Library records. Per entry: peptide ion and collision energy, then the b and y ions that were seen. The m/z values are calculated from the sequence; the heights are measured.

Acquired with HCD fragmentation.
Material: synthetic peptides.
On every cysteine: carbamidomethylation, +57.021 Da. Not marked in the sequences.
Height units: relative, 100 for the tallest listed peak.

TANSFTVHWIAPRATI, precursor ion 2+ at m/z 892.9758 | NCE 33
<pre>
"132.102","2" y1
"173.092","13" b2
"287.135","8" b3
"374.167","10" b4
"460.288","3" y4
"521.235","6" b5
"532.804","18" y9^2+
"557.341","46" y5
"582.338","2" y10^2+
"622.283","5" b6
"628.378","70" y6
"632.862","3" y11^2+
"706.396","5" y12^2+
"721.352","3" b7
"741.462","59" y7
"749.912","7" y13^2+
"806.933","13" y14^2+
"827.428","3" b15^2+
"842.452","5" y15^2+
"858.410","18" b8
"927.541","88" y8
"1044.490","14" b9
"1064.600","100" y9
"1157.574","9" b10
"1163.668","25" y10
"1228.611","9" b11
"1264.716","33" y11
"1411.784","11" y12
"1498.817","8" y13
"1612.859","4" y14
</pre>

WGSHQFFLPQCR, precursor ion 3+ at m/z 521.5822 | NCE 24
<pre>
"280.634","36" y4^2+
"335.150","2" y2
"337.176","3" y5^2+
"372.167","2" b6^2+
"445.701","8" b7^2+
"463.208","5" y3
"502.243","3" b8^2+
"560.261","100" y4
"596.258","1" b5
"673.345","9" y5
"688.830","5" y11^2+
"743.326","3" b6
"820.413","3" y6
"890.394","17" b7
"967.482","1" y7
"1003.478","7" b8
</pre>

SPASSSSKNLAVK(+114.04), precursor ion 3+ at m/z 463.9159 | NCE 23
<pre>
"185.092","31" b2
"216.134","5" y3^2+
"256.129","19" b3
"261.156","100" y1
"272.676","1" y4^2+
"329.698","1" y5^2+
"343.161","11" b4
"360.224","50" y2
"366.680","3" b8^2+
"423.701","7" b9^2+
"430.193","3" b5
"431.261","23" y3
"437.261","1" y7^2+
"480.243","25" b10^2+
"515.762","48" b11^2+
"517.225","3" b6
"524.293","14" y9^2+
"544.345","4" y4
"565.296","29" b12^2+
"567.809","21" y10^2+
"603.328","46" y11^2+
"604.257","2" b7
"651.854","7" y12^2+
"658.388","3" y5
"732.352","7" b8
"846.395","8" b9
"959.479","3" b10
"1030.516","11" b11
"1129.585","1" b12
</pre>

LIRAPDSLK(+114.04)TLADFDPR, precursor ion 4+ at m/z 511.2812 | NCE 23
<pre>
"175.119","4" y1
"227.175","11" b2
"267.637","17" y4^2+
"272.172","100" y2
"325.151","10" y5^2+
"333.700","26" b6^2+
"360.669","10" y6^2+
"377.216","13" b7^2+
"383.277","5" b3
"387.199","43" y3
"417.211","4" y7^2+
"433.758","12" b8^2+
"441.598","13" b11^3+
"454.314","9" b4
"465.277","19" b12^3+
"467.735","5" y8^2+
"503.619","18" b13^3+
"534.267","47" y4
"554.827","25" b9^2+
"588.804","51" y9^2+
"590.984","11" b15^3+
"605.351","19" b10^2+
"605.983","45" y15^3+
"643.678","21" y16^3+
"645.346","19" y10^2+
"649.294","71" y5
"661.893","25" b11^2+
"666.393","15" b6
"688.862","17" y11^2+
"697.412","21" b12^2+
"720.331","46" y6
"753.425","31" b7
"754.925","43" b13^2+
"828.459","6" b14^2+
"866.509","11" b8
</pre>

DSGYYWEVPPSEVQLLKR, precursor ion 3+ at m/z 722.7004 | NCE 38
<pre>
"175.119","13" y1
"203.066","3" b2
"260.088","9" b3
"303.214","3" y2
"416.298","3" y3
"423.151","8" b4
"443.279","2" y7^2+
"486.795","4" y8^2+
"529.382","5" y4
"535.322","32" y9^2+
"583.848","100" y10^2+
"586.214","2" b5
"657.441","8" y5
"756.509","9" y6
"772.294","1" b6
"885.552","4" y7
"972.584","14" y8
"1069.636","36" y9
"1166.689","49" y10
"1265.758","4" y11
"1394.800","2" y12
</pre>

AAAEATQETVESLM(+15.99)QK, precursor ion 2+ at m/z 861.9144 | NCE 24
<pre>
"143.081","16" b2
"147.113","11" y1
"214.119","39" b3
"275.171","18" y2
"343.161","59" b4
"414.198","47" b5
"422.207","59" y3
"515.246","32" b6
"535.291","24" y4
"604.795","3" y10^2+
"622.323","79" y5
"643.305","27" b7
"655.319","8" y11^2+
"690.837","5" y12^2+
"751.365","94" y6
"755.359","12" y13^2+
"772.347","31" b8
"790.877","10" y14^2+
"826.396","5" y15^2+
"850.434","43" y7
"873.395","16" b9
"951.482","88" y8
"972.463","10" b10
"1080.524","100" y9
"1101.506","16" b11
"1188.538","3" b12
"1208.583","66" y10
"1301.622","4" b13
"1309.630","85" y11
"1380.667","57" y12
"1448.657","2" b14
"1509.710","10" y13
"1580.747","3" y14
</pre>

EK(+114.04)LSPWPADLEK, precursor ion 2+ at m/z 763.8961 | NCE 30
<pre>
"147.113","8" y1
"276.155","8" y2
"372.188","22" b2
"389.239","9" y3
"485.272","23" b3
"504.266","10" y4
"572.304","8" b4
"575.304","5" y5
"672.356","100" y6
"699.375","3" y11^2+
"855.436","6" b6
"858.436","11" y7
"955.488","90" y8
"1042.520","66" y9
"1155.604","42" y10
</pre>

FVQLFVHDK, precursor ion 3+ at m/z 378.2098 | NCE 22
<pre>
"147.113","15" y1
"200.103","5" y3^2+
"247.144","75" b2
"249.637","10" y4^2+
"262.140","35" y2
"323.171","30" y5^2+
"375.203","30" b3
"379.713","40" y6^2+
"399.199","85" y3
"443.743","85" y7^2+
"488.287","15" b4
"493.277","80" y8^2+
"498.267","70" y4
"645.336","100" y5
"758.420","65" y6
</pre>

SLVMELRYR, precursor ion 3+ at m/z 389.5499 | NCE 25
<pre>
"201.123","6" b2
"304.187","5" y4^2+
"368.709","1" y5^2+
"434.229","21" y6^2+
"483.763","100" y7^2+
"540.305","5" y8^2+
</pre>

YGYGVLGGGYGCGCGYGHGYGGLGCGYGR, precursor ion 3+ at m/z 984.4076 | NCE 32
<pre>
"175.119","11" y1
"221.092","34" b2
"232.140","11" y2
"335.142","4" y6^2+
"384.155","9" b3
"395.204","3" y3
"441.177","27" b4
"452.225","17" y4
"540.245","9" b5
"612.256","10" y5
"627.278","6" y12^2+
"653.329","2" b6
"655.788","3" y13^2+
"669.277","36" y6
"737.320","3" y14^2+
"765.831","8" y15^2+
"782.361","11" y7
"839.383","17" y8
"845.846","6" y16^2+
"874.357","18" y17^2+
"896.404","56" y9
"954.372","11" y18^2+
"982.883","34" y19^2+
"1059.468","28" y10
"1064.415","11" y20^2+
"1092.925","13" y21^2+
"1116.489","100" y11
"1121.436","23" y22^2+
"1149.947","59" y23^2+
"1206.489","37" y24^2+
"1253.548","30" y12
"1284.534","6" y26^2+
"1310.569","45" y13
"1473.633","9" y14
"1530.654","17" y15
"1690.685","6" y16
"1747.706","7" y17
"1964.759","3" y19
</pre>

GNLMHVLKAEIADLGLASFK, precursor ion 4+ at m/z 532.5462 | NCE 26
<pre>
"147.113","3" y1
"172.072","4" b2
"226.629","2" y4^2+
"283.171","7" y5^2+
"285.156","3" b3
"294.181","5" y2
"311.682","3" y6^2+
"368.224","5" y7^2+
"381.213","15" y3
"452.250","54" y4
"464.915","3" b13^3+
"482.773","3" b9^2+
"547.295","5" b10^2+
"553.255","2" b5
"565.334","17" y5
"571.330","1" y16^3+
"603.837","9" b11^2+
"615.010","2" y17^3+
"622.356","63" y6
"639.355","11" b12^2+
"652.324","4" b6
"652.704","3" y18^3+
"696.869","100" b13^2+
"735.440","6" y7
"753.411","5" b14^2+
"765.408","8" b7
"781.922","23" b15^2+
"838.464","4" b16^2+
"850.467","5" y8
"893.503","2" b8
"964.540","1" b9
</pre>

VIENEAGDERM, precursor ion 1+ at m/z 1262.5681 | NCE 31
<pre>
"213.160","2" b2
"306.159","16" y2
"435.202","100" y3
"456.245","2" b4
"550.229","4" y4
"585.288","3" b5
"678.288","19" y6
"807.330","5" y7
"921.373","20" y8
"1050.416","2" y9
"1113.517","6" b10
</pre>

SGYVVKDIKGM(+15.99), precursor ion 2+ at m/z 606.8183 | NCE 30
<pre>
"145.061","3" b2
"166.053","12" y1
"223.075","39" y2
"308.124","100" b3
"351.170","22" y3
"354.191","5" y6^2+
"403.726","9" y7^2+
"407.193","55" b4
"453.260","27" y8^2+
"464.254","25" y4
"506.261","17" b5
"524.295","4" b10^2+
"534.792","27" y9^2+
"563.302","10" y10^2+
"579.281","30" y5
"707.376","67" y6
"749.383","28" b7
"806.444","59" y7
"862.467","19" b8
"905.512","20" y8
"990.562","6" b9
"1047.583","6" b10
</pre>

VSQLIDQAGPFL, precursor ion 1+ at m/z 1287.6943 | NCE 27
<pre>
"279.170","2" y2
"315.166","17" b3
"376.223","30" y3
"428.250","43" b4
"433.245","27" y4
"504.282","20" y5
"541.334","36" b5
"632.340","31" y6
"656.361","22" b6
"747.367","30" y7
"784.420","47" b7
"855.457","100" b8
"860.451","12" y8
"912.479","46" b9
"973.535","8" y9
"1009.531","2" b10
"1101.594","5" y10
"1156.600","18" b11
"1188.626","1" y11
</pre>